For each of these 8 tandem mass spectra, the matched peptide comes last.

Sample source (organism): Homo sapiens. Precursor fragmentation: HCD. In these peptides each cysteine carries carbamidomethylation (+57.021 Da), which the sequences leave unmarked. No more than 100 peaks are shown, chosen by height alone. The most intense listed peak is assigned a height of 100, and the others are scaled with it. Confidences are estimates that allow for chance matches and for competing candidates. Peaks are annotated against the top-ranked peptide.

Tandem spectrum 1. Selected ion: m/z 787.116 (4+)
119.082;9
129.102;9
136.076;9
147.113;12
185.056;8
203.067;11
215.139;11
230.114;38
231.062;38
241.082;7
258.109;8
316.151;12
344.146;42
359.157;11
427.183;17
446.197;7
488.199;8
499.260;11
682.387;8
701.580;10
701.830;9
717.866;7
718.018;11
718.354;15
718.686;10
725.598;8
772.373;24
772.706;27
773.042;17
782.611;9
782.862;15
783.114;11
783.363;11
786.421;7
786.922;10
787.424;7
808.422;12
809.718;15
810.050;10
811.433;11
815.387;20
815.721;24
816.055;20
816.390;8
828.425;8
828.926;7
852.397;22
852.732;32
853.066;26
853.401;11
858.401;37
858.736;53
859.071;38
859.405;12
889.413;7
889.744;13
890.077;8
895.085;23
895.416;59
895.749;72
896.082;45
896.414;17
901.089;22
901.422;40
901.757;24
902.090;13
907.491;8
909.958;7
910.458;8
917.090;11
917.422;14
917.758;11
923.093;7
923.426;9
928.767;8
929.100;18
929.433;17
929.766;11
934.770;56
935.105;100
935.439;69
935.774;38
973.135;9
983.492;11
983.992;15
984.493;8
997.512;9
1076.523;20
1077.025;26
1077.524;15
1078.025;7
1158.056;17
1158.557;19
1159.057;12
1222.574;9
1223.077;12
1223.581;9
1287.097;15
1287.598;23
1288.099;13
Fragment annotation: 129.10 is y1-H2O; 136.08 is immonium Y; 147.11 is y1; 203.07 is a2; 215.14 is IT internal; 230.11 is TQ internal; 231.06 is b2; 258.11 is QE internal; 316.15 is a3; 344.15 is b3; 359.16 is TQE internal; 427.18 is b4-H2O; 488.20 is TQEE internal; 499.26 is y8²⁺; 682.39 is y6; 718.02 is y18³⁺; 718.35 is y18³⁺ M+1; 718.69 is y18³⁺ M+2; 772.37 is y19³⁺; 772.71 is y19³⁺ M+1; 773.04 is y19³⁺ M+2; 782.61 is precursor-H2O⁴⁺; 782.86 is precursor-NH3⁴⁺; 783.11 is precursor-NH3⁴⁺ M+1; 783.36 is precursor-NH3⁴⁺ M+2; 811.43 is y7; 815.39 is y20³⁺; 815.72 is y20³⁺ M+1; 816.06 is y20³⁺ M+2; 816.39 is y20³⁺ M+3; 828.43 is y14²⁺; 828.93 is y14²⁺ M+1; 858.40 is y21³⁺; 858.74 is y21³⁺ M+1; 859.07 is y21³⁺ M+2; 859.41 is y21³⁺ M+3; 901.09 is y22³⁺; 901.42 is y22³⁺ M+1; 901.76 is y22³⁺ M+2; 902.09 is y22³⁺ M+3; 909.96 is y15²⁺; 910.46 is y15²⁺ M+1; 934.77 is y23³⁺; 935.11 is y23³⁺ M+1; 935.44 is y23³⁺ M+2; 935.77 is y23³⁺ M+3; 983.49 is y16²⁺; 983.99 is y16²⁺ M+1; 984.49 is y16²⁺ M+2; 997.51 is y8; 1076.52 is y18²⁺; 1077.03 is y18²⁺ M+1; 1077.52 is y18²⁺ M+2; 1078.03 is y18²⁺ M+3; 1158.06 is y19²⁺; 1158.56 is y19²⁺ M+1; 1159.06 is y19²⁺ M+2; 1222.57 is y20²⁺; 1223.08 is y20²⁺ M+1; 1223.58 is y20²⁺ M+2; 1287.10 is y21²⁺; 1287.60 is y21²⁺ M+1; 1288.10 is y21²⁺ M+2
Shortlist:
1) DDITQEEYGEFYKSLTNDWEDHLAVK	99%

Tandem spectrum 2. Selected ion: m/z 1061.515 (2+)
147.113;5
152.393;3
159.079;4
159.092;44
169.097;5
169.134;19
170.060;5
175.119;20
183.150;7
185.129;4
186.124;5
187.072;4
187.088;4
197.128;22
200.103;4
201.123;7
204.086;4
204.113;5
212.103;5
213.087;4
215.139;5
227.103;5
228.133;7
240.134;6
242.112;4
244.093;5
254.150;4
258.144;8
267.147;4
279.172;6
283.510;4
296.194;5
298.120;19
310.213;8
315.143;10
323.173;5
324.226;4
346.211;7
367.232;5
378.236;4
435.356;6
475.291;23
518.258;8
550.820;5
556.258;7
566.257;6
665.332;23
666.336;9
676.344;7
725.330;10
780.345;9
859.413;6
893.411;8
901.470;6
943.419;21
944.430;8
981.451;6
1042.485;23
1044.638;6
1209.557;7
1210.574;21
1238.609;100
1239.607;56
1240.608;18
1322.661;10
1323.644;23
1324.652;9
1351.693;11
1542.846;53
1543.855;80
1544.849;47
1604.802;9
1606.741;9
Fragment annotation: 147.11 is y1; 159.09 is immonium W; 244.09 is GDA internal; 254.15 is GPV internal; 258.14 is y2-NH3; 310.21 is PVI internal; 346.21 is y3; 367.23 is GPVI internal; 518.26 is y5; 665.33 is y6; 666.34 is y6 M+1; 676.34 is y12²⁺; 780.35 is y7; 943.42 is y8; 944.43 is y8 M+1; 1042.49 is y9; 1238.61 is y11; 1239.61 is y11 M+1; 1240.61 is y11 M+2; 1351.69 is y12
Shortlist:
1) WTDN[Deamidated]GPVIPVVYDFGDAQK	95%
2) WTDNGPVIPVVYDFGDAQK isolated at M+1	5%
A deamidated peptide is hard to tell from a heavier isotope of the unmodified one.

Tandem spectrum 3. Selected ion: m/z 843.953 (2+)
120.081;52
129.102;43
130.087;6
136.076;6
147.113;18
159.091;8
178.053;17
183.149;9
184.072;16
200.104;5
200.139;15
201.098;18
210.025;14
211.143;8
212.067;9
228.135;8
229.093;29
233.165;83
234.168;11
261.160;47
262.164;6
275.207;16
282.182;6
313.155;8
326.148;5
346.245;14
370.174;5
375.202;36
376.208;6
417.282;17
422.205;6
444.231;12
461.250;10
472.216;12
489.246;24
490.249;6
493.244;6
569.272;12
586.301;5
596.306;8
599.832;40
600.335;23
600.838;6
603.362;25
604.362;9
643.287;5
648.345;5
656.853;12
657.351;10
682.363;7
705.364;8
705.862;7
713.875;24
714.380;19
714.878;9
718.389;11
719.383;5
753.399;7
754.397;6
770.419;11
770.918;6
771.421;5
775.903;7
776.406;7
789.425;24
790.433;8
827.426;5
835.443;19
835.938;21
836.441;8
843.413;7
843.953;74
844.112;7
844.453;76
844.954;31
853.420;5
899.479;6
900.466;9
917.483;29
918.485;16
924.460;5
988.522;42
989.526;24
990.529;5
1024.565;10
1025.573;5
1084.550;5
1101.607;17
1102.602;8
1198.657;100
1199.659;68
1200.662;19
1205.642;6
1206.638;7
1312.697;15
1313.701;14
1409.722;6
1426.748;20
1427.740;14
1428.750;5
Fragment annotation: 120.08 is immonium F; 129.10 is y1-H2O; 130.09 is y1-NH3; 147.11 is y1; 159.09 is immonium W; 183.15 is PL-CO internal; 200.10 is AQ internal; 200.14 is AK internal; 201.10 is NN-CO internal; 211.14 is PL internal; 228.14 is IN internal; 229.09 is NN internal; 233.17 is a2; 234.17 is a2 M+1; 261.16 is b2; 262.16 is b2 M+1; 275.21 is y2; 282.18 is PLA internal; 326.15 is NNP internal; 346.25 is y3; 375.20 is b3; 376.21 is b3 M+1; 417.28 is y4; 461.25 is a4; 472.22 is b4-NH3; 489.25 is b4; 490.25 is b4 M+1; 569.27 is b5-NH3; 586.30 is b5; 596.31 is PLAQAD internal; 599.83 is y11²⁺; 600.34 is y11²⁺ M+1; 600.84 is y11²⁺ M+2; 603.36 is y5; 604.36 is y5 M+1; 648.35 is y12-NH3²⁺; 656.85 is y12²⁺; 657.35 is y12²⁺ M+1; 682.36 is b6-NH3; 705.36 is y13-NH3²⁺; 705.86 is y13-NH3²⁺ M+1; 713.88 is y13²⁺; 714.38 is y13²⁺ M+1; 714.88 is y13²⁺ M+2; 718.39 is y6; 753.40 is b7-NH3; 754.40 is b7-NH3 M+1; 770.42 is b7; 771.42 is b7 M+1; 789.43 is y7; 790.43 is y7 M+1; 835.44 is precursor-NH3²⁺; 835.94 is precursor-NH3²⁺ M+1; 836.44 is precursor-NH3²⁺ M+2; 843.95 is precursor²⁺; 844.45 is precursor²⁺ M+1; 844.95 is precursor²⁺ M+2; 899.48 is y8-H2O; 900.47 is y8-NH3; 917.48 is y8; 918.49 is y8 M+1; 988.52 is y9; 989.53 is y9 M+1; 990.53 is y9 M+2; 1084.55 is b10; 1101.61 is y10; 1102.60 is y10 M+1; 1198.66 is y11; 1199.66 is y11 M+1; 1200.66 is y11 M+2; 1312.70 is y12; 1313.70 is y12 M+1; 1409.72 is y13-NH3; 1426.75 is y13; 1427.74 is y13 M+1; 1428.75 is y13 M+2
Shortlist:
1) FINNPLAQADWAAKK	99%

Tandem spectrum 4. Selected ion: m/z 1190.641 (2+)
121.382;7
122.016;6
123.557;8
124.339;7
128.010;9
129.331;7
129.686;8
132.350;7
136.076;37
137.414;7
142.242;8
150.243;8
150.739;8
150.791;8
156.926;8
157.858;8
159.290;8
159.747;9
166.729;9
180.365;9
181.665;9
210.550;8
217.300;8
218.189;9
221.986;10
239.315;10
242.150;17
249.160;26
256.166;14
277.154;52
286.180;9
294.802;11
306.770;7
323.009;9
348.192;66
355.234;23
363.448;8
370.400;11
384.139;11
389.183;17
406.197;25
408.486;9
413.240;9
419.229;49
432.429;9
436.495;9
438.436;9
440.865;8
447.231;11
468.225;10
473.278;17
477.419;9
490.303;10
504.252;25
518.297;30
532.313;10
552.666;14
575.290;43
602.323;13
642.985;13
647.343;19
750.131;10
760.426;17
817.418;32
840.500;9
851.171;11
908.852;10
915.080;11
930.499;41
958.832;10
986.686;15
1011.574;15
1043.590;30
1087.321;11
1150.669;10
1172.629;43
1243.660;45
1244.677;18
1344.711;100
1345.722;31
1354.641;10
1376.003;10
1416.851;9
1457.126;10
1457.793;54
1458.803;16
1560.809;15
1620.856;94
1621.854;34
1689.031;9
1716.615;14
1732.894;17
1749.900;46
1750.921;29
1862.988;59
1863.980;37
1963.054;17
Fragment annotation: 136.08 is immonium Y; 242.15 is AAV internal; 249.16 is a2; 256.17 is LAA internal; 277.15 is b2; 348.19 is b3; 355.23 is LAAV internal; 406.20 is LEY internal; 413.24 is AVLE internal; 419.23 is b4; 447.23 is y4; 490.30 is a5; 504.25 is y5; 518.30 is b5; 575.29 is y6; 760.43 is b7; 817.42 is y8; 930.50 is y9; 1043.59 is y10; 1172.63 is y11; 1243.66 is y12; 1344.71 is y13; 1345.72 is y13 M+1; 1457.79 is y14; 1458.80 is y14 M+1; 1620.86 is y15; 1621.85 is y15 M+1; 1749.90 is y16; 1862.99 is y17; 1863.98 is y17 M+1
Shortlist:
1) YLAAVLEYLTAEILELAGNASR	99%

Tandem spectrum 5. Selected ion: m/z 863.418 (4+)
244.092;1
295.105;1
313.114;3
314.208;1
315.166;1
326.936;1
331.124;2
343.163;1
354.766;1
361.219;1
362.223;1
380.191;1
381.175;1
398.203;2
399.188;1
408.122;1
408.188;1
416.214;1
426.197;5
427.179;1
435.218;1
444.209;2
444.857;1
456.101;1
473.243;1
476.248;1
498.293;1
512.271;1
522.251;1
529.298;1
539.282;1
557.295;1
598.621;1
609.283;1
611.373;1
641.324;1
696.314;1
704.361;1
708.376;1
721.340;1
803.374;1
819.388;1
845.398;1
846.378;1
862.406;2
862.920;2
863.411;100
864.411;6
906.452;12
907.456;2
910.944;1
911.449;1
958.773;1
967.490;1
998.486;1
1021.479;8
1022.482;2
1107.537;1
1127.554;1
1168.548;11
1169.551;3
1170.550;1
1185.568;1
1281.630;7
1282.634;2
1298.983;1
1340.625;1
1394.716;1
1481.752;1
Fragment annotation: 244.09 is EN internal; 313.11 is ENS-H2O internal; 314.21 is LVT internal; 315.17 is NSL internal; 331.12 is ENS internal; 435.22 is y4; 444.21 is ENSL internal; 522.25 is y5; 609.28 is y6; 641.32 is y12²⁺; 696.31 is y7; 863.41 is precursor⁴⁺; 906.45 is y9; 907.46 is y9 M+1; 1021.48 is y10; 1022.48 is y10 M+1; 1168.55 is y11; 1169.55 is y11 M+1; 1170.55 is y11 M+2; 1281.63 is y12; 1282.63 is y12 M+1; 1394.72 is y13; 1481.75 is y14
Shortlist:
1) FNAGAM[Oxidation]ENWGLVTYRENSLLFDPLSSSSSNK	90%

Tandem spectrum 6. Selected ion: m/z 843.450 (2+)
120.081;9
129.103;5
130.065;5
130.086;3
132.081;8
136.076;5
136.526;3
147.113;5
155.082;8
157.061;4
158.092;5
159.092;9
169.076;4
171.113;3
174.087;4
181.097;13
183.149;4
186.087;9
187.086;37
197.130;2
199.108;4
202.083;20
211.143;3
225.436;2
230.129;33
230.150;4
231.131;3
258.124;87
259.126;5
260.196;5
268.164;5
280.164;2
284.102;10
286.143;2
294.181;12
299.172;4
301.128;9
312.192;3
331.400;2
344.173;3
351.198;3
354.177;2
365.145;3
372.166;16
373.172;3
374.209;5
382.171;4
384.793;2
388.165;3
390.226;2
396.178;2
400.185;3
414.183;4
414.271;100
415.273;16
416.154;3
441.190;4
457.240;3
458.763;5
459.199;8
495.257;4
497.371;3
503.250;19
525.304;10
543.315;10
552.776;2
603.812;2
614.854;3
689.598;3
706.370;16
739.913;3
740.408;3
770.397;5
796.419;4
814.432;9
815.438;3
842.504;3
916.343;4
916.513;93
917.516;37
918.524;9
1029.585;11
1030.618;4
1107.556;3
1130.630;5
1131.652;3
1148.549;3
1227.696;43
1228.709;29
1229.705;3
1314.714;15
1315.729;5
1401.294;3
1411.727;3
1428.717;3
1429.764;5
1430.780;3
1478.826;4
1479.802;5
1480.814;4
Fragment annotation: 129.10 is y1-H2O; 130.09 is y1-NH3; 136.08 is immonium Y; 147.11 is y1; 155.08 is PG internal; 159.09 is immonium W; 171.11 is GL internal; 174.09 is NS-CO internal; 181.10 is PT-H2O internal; 183.15 is LP-CO internal; 199.11 is PT internal; 202.08 is NS internal; 211.14 is LP internal; 230.13 is a2; 231.13 is a2 M+1; 258.12 is b2; 259.13 is b2 M+1; 260.20 is y2; 268.16 is PGL internal; 294.18 is PTL-H2O internal; 301.13 is WN internal; 312.19 is PTL internal; 344.17 is a3; 372.17 is b3; 373.17 is b3 M+1; 374.21 is PIY internal; 400.19 is NSPT internal; 414.27 is y4; 415.27 is y4 M+1; 441.19 is b4-H2O; 458.76 is y8²⁺; 459.20 is b4; 503.25 is PIYE internal; 525.30 is y5-H2O; 543.32 is y5; 706.37 is y6; 916.51 is y8; 917.52 is y8 M+1; 918.52 is y8 M+2; 1029.59 is y9; 1130.63 is y10; 1227.70 is y11; 1228.71 is y11 M+1; 1229.71 is y11 M+2; 1314.71 is y12; 1411.73 is y13-NH3
Shortlist:
1) AWNSPTLPIYEPGLK	99%

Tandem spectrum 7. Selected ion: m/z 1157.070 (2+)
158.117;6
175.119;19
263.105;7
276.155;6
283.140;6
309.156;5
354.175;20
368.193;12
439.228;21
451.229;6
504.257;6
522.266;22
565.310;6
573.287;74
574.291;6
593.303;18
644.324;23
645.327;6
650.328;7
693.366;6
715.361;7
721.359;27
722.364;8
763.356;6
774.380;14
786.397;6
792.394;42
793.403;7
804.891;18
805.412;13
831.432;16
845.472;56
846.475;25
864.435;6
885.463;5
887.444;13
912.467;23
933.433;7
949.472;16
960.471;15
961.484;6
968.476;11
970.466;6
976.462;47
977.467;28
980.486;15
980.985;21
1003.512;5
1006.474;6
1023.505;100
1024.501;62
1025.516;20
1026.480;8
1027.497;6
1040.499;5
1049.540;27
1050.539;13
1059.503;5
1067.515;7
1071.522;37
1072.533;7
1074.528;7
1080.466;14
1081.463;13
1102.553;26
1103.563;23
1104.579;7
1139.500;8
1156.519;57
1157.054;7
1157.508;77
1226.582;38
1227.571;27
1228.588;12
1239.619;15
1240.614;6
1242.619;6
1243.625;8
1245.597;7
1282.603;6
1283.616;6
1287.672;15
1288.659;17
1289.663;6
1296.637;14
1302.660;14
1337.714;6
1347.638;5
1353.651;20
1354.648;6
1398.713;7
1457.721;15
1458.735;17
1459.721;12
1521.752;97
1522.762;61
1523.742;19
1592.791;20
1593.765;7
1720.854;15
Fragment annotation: 276.16 is y2; 283.14 is b4; 354.18 is b5; 368.19 is PAAGA internal; 439.23 is PAAGAA internal; 451.23 is b6; 504.26 is b7-H2O; 522.27 is b7; 565.31 is a8; 573.29 is y5; 574.29 is y5 M+1; 593.30 is b8; 644.32 is y6; 645.33 is y6 M+1; 650.33 is b9; 693.37 is a10; 715.36 is y7; 721.36 is b10; 722.36 is b10 M+1; 774.38 is b11-H2O; 786.40 is y8; 792.39 is b11; 793.40 is b11 M+1; 887.44 is y9; 980.49 is y23²⁺; 980.99 is y23²⁺ M+1; 1071.52 is y11; 1072.53 is y11 M+1; 1074.53 is b15; 1239.62 is y13; 1240.61 is y13 M+1; 1242.62 is b17; 1243.63 is b17 M+1; 1296.64 is y14; 1353.65 is y15; 1354.65 is y15 M+1; 1521.75 is y17; 1522.76 is y17 M+1; 1592.79 is y18; 1720.85 is y20
Shortlist:
1) AGGPAPAAGAAPAGGPAPSTAAAPAEEK	99%

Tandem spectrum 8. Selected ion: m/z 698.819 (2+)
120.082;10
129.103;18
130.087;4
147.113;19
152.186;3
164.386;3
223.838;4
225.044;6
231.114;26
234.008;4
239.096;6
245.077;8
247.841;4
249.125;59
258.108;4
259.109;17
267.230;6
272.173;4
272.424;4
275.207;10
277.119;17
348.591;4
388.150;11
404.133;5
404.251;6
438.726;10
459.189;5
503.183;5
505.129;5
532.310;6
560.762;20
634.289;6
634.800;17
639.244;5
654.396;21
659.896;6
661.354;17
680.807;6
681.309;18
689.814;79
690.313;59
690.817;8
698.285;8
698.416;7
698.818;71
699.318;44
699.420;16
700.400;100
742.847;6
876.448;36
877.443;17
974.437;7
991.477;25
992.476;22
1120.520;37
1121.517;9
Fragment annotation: 120.08 is immonium F; 129.10 is y1-H2O; 130.09 is y1-NH3; 147.11 is y1; 245.08 is ED internal; 249.13 is a2; 258.11 is QE internal; 259.11 is b2-H2O; 275.21 is y2; 277.12 is b2; 388.15 is b3-H2O; 404.25 is y3; 438.73 is y7²⁺; 503.18 is b4-H2O; 532.31 is y4; 560.76 is y9²⁺; 634.29 is y10²⁺; 661.35 is y5; 689.81 is precursor-H2O²⁺; 690.31 is precursor-H2O²⁺ M+1; 690.82 is precursor-H2O²⁺ M+2; 698.82 is precursor²⁺; 699.32 is precursor²⁺ M+1; 876.45 is y7; 877.44 is y7 M+1; 974.44 is y8-NH3; 991.48 is y8; 992.48 is y8 M+1; 1120.52 is y9; 1121.52 is y9 M+1
Shortlist:
1) EFEDSQEQEKK	99%